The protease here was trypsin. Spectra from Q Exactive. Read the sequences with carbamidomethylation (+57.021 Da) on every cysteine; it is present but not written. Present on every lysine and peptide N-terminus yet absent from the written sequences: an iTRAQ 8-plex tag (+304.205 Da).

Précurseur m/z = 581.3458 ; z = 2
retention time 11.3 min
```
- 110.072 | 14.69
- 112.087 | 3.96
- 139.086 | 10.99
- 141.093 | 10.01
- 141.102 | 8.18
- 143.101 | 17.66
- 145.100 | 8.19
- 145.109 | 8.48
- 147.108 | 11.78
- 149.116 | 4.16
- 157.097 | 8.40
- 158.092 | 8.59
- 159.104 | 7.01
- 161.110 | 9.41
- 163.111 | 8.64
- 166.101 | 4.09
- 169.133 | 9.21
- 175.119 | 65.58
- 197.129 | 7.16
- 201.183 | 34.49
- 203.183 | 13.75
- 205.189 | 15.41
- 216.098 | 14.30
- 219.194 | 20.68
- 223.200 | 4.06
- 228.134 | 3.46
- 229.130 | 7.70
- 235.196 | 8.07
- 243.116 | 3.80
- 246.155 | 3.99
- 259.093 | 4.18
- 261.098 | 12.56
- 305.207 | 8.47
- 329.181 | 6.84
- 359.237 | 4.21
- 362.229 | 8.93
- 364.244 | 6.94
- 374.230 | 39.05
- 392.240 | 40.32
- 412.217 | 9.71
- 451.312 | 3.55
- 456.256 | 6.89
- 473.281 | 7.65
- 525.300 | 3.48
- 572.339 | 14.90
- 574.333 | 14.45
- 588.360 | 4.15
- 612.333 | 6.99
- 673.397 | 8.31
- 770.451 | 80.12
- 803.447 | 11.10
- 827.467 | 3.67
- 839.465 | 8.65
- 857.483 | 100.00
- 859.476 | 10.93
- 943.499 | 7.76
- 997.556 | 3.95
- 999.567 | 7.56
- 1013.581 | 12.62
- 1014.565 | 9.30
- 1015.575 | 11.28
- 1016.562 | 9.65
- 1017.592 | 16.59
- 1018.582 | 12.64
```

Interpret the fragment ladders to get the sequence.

Precursor: m/z 581.3458; charge: 2+; neutral mass: 1160.677 Da.

y series read C-terminus first; origin at water plus a proton (19.018):
y1 175.119: +156.101 = R
y2 246.155: +71.036 = A
y3 359.237: +113.082 = L/I
y4 473.281: +114.044 = N
y5 574.333: +101.052 = T
y6 673.397: +99.064 = V
y7 770.451: +97.054 = P
From: last y ion; to: whole peptide (MH+); difference: 391.23 = S with the terminal +304.21

We read the b series from the N-terminus, starting from a proton (1.007):
b1 392.240: +391.233 = S with the terminal +304.21
b3 588.360: +196.120 = a mass that would fit P + V
b5 803.447: +215.087 = a mass that would fit N + T, or Q + S
Between the last b ion and the whole peptide (MH+ - H2O): 340.23 = an unread stretch

The match is SPVTNIAR (calculated mass 1160.682 Da). These steps cannot tell L from I.

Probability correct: 99%
Peak identities: y(1) = 175.119, y(2) = 246.155, y(3) = 359.237, y(4) = 473.281, y(5) = 574.333, y(6) = 673.397, y(7) = 770.451, b(1) = 392.240, b(3) = 588.360, b(5) = 803.447, y(1)-NH3 = 158.092, y(2)-NH3 = 229.130, y(4)-NH3 = 456.256, a(1) = 364.244, p-H2O++ = 572.339, int(TNI) = 329.181, int(PVTN) = 412.217, int(PVTNI) = 525.300, imm R-NH3 = 112.087